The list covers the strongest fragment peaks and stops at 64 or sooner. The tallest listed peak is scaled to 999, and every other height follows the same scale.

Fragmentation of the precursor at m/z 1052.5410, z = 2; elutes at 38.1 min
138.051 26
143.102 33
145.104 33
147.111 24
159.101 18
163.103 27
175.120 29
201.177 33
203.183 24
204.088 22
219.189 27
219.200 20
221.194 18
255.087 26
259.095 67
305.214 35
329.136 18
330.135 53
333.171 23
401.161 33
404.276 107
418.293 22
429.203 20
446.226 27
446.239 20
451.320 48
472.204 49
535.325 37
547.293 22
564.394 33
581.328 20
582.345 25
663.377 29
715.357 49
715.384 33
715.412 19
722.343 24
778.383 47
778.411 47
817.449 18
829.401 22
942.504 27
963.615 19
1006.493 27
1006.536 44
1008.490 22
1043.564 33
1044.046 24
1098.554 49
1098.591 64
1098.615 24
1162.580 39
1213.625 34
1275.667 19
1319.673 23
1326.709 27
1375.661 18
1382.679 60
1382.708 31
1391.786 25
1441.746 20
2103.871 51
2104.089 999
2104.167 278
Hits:
1) (+304.21)-VMQDIDGVLNPATPSSR (near certain, 99%)
Chemical formula: C82[13C]7H150N25[15N]O30S
Calculated monoisotopic mass: 2103.0937 Da
Mass error: -12.5 ppm
Cleavages seen: 12 of 16
Residues whose order the peaks leave open: G7-V8, P11-A12, P14-S16
Peak annotations: 175.12 y1, 446.24 y4, 547.29 y5, 715.38 y7, 829.40 y8, 942.50 y9, 1098.59 y11, 1213.63 y12, 1326.71 y13, 1441.75 y14, 404.28 b1, 535.33 b2, 663.38 b3, 778.41 b4, 1006.54 b6, 1275.67 b9, 429.20 y4-NH3, 1043.56 precursor-H2O 2+, 1044.05 precursor-NH3 2+, 472.20 int(QDID), 305.21 cleaved tag

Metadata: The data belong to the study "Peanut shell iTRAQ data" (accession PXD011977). The sample was taken from Arachis hypogaea. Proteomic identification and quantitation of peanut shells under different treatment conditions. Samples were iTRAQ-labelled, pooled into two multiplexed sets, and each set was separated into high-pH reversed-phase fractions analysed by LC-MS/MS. Conditions of this sample: run type: fraction series; material: shell; extract: high-pH reversed-phase peptide fraction; itraq channels: mixed treatment conditions. Digest: trypsin. The data come from TripleTOF 5600.